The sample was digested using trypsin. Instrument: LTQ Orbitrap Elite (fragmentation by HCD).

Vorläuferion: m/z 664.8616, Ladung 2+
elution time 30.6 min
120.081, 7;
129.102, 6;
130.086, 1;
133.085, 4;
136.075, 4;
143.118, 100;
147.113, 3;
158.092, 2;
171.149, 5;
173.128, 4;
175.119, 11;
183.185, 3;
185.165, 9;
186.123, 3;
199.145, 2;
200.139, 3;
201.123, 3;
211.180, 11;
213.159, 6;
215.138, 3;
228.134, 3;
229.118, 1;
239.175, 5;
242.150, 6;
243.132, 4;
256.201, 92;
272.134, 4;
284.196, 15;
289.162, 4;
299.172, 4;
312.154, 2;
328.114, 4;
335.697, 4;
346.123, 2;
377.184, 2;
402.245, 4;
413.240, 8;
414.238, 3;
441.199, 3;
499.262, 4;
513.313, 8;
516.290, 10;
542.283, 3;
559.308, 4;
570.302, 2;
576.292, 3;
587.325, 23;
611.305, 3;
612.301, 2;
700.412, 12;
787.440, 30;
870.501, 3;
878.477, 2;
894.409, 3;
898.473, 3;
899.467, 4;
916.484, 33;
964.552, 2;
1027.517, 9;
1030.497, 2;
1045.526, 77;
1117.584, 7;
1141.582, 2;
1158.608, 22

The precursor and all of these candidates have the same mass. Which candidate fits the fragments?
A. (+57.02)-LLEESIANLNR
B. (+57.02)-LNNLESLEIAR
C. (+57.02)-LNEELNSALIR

Answer: A
Count the b and y ions that match: 13 for A, 2 for B and 2 for C.

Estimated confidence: strong, 85%
Interpreted peaks: 143.118: a1+; 158.092: y1-NH3+; 173.128: internal SI-CO; 175.119: y1+; 200.139: internal NL-CO; 201.123: internal SI; 215.138: internal LE-CO; 228.134: internal NL; 243.132: internal LE; 256.201: a2+; 272.134: y2-NH3+; 284.196: b2+; 289.162: y2+; 299.172: internal IAN; 328.114: internal EES-H2O; 346.123: internal EES; 402.245: y3+; 413.240: b3+; 499.262: y4-NH3+; 516.290: y4+; 542.283: b4+; 570.302: y5-NH3+; 587.325: y5+; 611.305: b5-H2O+; 700.412: y6+; 787.440: y7+; 898.473: y8-H2O+; 899.467: y8-NH3+; 916.484: y8+; 1027.517: y9-H2O+; 1045.526: y9+; 1141.582: y10-NH3+; 1158.608: y10+